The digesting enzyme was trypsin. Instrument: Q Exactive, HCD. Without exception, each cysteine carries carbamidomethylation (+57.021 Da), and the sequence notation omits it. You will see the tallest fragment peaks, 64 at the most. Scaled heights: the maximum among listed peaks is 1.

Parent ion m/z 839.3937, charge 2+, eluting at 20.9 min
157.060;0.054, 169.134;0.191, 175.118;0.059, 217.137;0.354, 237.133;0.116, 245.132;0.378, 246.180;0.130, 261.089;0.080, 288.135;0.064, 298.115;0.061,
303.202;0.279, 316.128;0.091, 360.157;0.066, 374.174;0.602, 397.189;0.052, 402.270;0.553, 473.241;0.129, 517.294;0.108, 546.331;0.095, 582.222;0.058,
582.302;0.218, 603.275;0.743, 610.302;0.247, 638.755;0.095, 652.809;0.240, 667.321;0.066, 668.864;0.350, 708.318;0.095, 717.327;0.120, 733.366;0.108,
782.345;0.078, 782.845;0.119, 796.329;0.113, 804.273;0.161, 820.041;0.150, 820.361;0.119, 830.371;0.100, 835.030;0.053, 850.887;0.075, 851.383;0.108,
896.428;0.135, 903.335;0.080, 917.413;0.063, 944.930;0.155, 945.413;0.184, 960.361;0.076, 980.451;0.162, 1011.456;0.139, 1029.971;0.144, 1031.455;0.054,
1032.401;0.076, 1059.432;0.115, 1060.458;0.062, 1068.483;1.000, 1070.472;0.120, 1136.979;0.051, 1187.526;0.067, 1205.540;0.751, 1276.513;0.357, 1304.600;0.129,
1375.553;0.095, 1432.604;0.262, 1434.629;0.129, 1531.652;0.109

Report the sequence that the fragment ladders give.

The precursor sits at m/z 839.3937 with charge 2+, so the neutral mass is 1676.773 Da.

y-ion series, C-terminus onward, starting at 19.018 (water plus a proton):
y2 246.180: +227.162 = a gap consistent with K + V
y3 303.202: +57.022 = G
y4 402.270: +99.068 = V
y5 517.294: +115.024 = D
y7 733.366: +216.072 = a gap consistent with D + T, or E + S
y8 896.428: +163.062 = Y
y9 1011.456: +115.028 = D
y10 1068.483: +57.027 = G
y11 1205.540: +137.057 = H
y12 1304.600: +99.060 = V
Spacing between the final y ion and MH+: 373.18 = a gap, not read here

Here is the b series, read from the N-terminus and starting from a proton (1.007):
b2 245.132: +244.125 = a gap consistent with F + P, or L/I + M
b3 374.174: +129.042 = E
b4 473.241: +99.067 = V
b5 610.302: +137.061 = H
b6 667.321: +57.019 = G
b7 782.345: +115.024 = D
b8 945.413: +163.068 = Y
b 1276.513: +331.100 = a gap, not read here
b 1432.604: +156.091 = a gap consistent with R, or G + V
Step from the last b ion to MH+ less water: 227.17 = a gap consistent with K + V

Putting the steps together: [244.125]EVHGDY[216.072]DVG[227.162]. This is not a full sequence.

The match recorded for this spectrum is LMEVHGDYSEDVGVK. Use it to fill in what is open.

The gap of 244.125 is LM, calculated 244.125.
The gap of 216.072 is SE, calculated 216.075.
The gap of 227.162 is VK, calculated 227.163.
The whole peptide comes to 1676.772 Da, against 1676.773 measured.

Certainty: confident
Identified fragments: a2 at 217.14; internal-VH at 237.13; b2 at 245.13; y2 at 246.18; internal-ME at 261.09; y3 at 303.20; internal-MEV at 360.16; b3 at 374.17; y4 at 402.27; b4 at 473.24; y5 at 517.29; a5 at 582.30; y11 2+ at 603.28; b5 at 610.30; b11 2+ at 638.76; y12 2+ at 652.81; b6 at 667.32; y13-H2O 2+ at 708.32; y13 2+ at 717.33; y7 at 733.37; b7 at 782.35; y14 2+ at 782.85; y8 at 896.43; a8 at 917.41; b8 at 945.41; y9 at 1011.46; y10 at 1068.48; y11-H2O at 1187.53; y11 at 1205.54; b11 at 1276.51; y12 at 1304.60; b13 at 1432.60; b14 at 1531.65